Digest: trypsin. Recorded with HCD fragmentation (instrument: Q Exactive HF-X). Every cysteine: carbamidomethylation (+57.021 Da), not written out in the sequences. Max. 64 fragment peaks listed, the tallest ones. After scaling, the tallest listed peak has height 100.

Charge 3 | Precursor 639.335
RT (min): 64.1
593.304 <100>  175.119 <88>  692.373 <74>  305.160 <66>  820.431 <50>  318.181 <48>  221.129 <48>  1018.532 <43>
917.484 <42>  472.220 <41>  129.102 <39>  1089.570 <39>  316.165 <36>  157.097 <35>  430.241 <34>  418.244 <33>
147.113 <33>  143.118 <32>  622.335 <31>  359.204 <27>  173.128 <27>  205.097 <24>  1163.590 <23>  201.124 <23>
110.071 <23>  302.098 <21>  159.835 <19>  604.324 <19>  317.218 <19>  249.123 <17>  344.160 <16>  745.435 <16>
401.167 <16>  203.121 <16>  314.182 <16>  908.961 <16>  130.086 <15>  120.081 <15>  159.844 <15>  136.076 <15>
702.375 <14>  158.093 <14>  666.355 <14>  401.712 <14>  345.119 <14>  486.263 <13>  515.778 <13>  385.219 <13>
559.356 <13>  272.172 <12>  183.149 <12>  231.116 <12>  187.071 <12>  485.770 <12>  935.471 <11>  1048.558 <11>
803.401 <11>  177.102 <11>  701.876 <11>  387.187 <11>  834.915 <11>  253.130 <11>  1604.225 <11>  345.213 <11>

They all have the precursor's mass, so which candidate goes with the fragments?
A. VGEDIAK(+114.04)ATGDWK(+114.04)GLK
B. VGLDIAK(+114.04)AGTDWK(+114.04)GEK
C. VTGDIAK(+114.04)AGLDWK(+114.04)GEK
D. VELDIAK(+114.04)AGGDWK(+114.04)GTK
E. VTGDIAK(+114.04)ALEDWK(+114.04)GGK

VGEDIAK(+114.04)ATGDWK(+114.04)GLK (A). Matches among the b and y ions: 12 for A, 3 for B, 4 for C, 3 for D and 4 for E.

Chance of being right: 0.90
Assignments:
1018.532: y8
917.484: y7
129.102: a2
1089.570: y9
157.097: b2
147.113: y1
302.098: internal GED
317.218: y3
745.435: y5
401.167: b4
908.961: y15^2
130.086: y1-17
702.375: y11^2 iso1
666.355: y10^2
385.219: internal AK(+114.04)A
559.356: y4
701.876: y11^2